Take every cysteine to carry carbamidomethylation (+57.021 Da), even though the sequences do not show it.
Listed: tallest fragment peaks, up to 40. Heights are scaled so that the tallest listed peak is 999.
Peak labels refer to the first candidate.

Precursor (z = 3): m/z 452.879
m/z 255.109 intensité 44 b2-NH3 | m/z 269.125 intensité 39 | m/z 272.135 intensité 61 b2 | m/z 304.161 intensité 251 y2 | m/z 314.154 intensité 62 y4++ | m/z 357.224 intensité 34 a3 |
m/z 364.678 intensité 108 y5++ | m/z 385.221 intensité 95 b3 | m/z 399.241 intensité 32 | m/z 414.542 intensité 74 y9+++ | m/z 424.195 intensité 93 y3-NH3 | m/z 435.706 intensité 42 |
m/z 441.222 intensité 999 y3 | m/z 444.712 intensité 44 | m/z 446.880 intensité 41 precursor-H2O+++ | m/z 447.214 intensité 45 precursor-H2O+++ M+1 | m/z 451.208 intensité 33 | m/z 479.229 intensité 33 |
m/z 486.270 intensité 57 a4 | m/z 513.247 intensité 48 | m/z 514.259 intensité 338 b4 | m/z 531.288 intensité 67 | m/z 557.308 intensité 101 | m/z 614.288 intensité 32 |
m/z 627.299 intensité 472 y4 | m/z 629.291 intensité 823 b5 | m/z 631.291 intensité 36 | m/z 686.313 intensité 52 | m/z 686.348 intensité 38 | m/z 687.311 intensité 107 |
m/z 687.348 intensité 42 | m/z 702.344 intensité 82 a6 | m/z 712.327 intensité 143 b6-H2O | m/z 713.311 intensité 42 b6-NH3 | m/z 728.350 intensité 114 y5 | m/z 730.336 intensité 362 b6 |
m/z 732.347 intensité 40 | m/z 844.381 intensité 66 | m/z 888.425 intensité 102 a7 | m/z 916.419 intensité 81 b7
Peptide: DRLEDTWHER
Probability correct: 0.99
PTMs: none | Elemental formula: C57H85N19O20 | Calculated monoisotopic mass: 1355.6218 Da | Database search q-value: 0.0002

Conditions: Sample from Adineta vaga. Sample details: material: whole animal soluble protein extract. Digestion was done with trypsin. Measured on timsTOF Pro.